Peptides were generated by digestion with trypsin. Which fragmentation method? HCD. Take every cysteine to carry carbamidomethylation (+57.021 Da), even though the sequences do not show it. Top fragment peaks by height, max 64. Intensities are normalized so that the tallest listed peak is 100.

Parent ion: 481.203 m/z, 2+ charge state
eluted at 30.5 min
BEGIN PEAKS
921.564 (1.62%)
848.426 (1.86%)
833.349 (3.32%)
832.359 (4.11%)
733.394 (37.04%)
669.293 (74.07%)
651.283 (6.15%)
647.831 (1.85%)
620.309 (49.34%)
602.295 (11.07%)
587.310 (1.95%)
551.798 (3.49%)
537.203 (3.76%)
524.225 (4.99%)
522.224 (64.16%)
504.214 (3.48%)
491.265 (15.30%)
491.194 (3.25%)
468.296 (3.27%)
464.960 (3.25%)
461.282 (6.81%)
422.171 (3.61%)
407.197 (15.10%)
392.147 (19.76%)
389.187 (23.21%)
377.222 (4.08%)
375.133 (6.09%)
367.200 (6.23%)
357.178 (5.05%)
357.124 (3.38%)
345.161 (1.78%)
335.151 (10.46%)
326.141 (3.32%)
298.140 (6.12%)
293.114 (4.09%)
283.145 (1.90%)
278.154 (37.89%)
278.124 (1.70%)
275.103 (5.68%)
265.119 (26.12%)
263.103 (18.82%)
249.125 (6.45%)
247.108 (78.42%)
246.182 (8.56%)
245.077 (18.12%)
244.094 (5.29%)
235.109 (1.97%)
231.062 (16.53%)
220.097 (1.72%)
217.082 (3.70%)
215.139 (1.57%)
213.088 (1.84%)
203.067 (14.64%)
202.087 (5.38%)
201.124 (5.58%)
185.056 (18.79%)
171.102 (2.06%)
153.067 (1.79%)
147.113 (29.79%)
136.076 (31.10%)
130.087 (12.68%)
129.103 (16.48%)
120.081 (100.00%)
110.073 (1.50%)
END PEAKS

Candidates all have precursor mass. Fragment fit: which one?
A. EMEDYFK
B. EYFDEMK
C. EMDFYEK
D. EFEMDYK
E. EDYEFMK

B = EYFDEMK.

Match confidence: confident
Annotation:
ion	m/z
immonium F	120.081
y1-H2O+	129.103
y1-NH3+	130.087
immonium Y	136.076
y1+	147.113
int. DE-CO	217.082
int. FD-CO	235.109
int. DE	245.077
int. FD	263.103
a2+	265.119
b2-H2O+	275.103
y2+	278.154
b2+	293.114
y5-H2O++	326.141
y5++	335.151
y3-H2O+	389.187
int. FDE	392.147
y3+	407.197
b3-H2O+	422.171
y4-H2O+	504.214
y4+	522.224
b4-H2O+	537.203
y5-H2O+	651.283
y5+	669.293
y6+	832.359